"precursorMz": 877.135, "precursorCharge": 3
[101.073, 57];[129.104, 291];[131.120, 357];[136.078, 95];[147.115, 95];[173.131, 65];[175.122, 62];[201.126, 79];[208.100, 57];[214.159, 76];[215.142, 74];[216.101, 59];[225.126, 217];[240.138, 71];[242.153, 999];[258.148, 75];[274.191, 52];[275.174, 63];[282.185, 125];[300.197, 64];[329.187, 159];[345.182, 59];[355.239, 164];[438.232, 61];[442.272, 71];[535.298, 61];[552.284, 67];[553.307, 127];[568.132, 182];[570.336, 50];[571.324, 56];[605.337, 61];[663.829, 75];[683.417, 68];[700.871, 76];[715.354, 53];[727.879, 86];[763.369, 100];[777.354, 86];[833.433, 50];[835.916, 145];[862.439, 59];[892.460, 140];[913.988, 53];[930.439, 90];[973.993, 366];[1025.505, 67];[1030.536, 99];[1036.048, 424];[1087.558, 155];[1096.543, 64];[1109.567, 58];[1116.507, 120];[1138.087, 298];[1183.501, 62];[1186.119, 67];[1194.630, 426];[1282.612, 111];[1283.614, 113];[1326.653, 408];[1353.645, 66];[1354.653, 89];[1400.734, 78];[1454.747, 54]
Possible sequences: {"LQLTNIYLSEKPLGESGAYNYQK": 0.99}
Chemical formula: C119H185N29O38; Intensity explained: 68%; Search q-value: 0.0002; Precursor neutral mass: 2628.383 Da; Residues the ladder does not order: L1-Q2, S9-E10, P12-L13, G14-E15, S16-A18, N20-Y21
Annotation: 101.073 is imm Q; 129.104 is y1-H2O; 136.078 is imm Y; 147.115 is y1; 173.131 is internal LS-CO; 201.126 is internal LS; 214.159 is a2; 215.142 is internal LT; 216.101 is internal TN; 225.126 is b2-NH3; 242.153 is b2; 258.148 is y2-NH3; 275.174 is y2; 329.187 is internal LTN; 345.182 is internal SEK; 355.239 is b3; 442.272 is internal LTNI; 552.284 is y4; 553.307 is b5-NH3; 570.336 is b5; 663.829 is y12++; 683.417 is b6; 715.354 is y5; 727.879 is y13++; 835.916 is y15++; 892.460 is y16++; 913.988 is b17-NH3++; 930.439 is y8; 973.993 is y17++; 1030.536 is y18++; 1087.558 is y19++; 1116.507 is y10; 1138.087 is y20++; 1186.119 is y21-NH3++; 1194.630 is y21++; 1326.653 is y12; 1454.747 is y13

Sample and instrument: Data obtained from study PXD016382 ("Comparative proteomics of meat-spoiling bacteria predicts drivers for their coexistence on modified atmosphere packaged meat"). Sample details: material: bacterial cells; medium: meat simulation medium; time: exponential growth phase. Protein cleavage by trypsin. MS/MS on Q Exactive HF-X, fragmentation by HCD.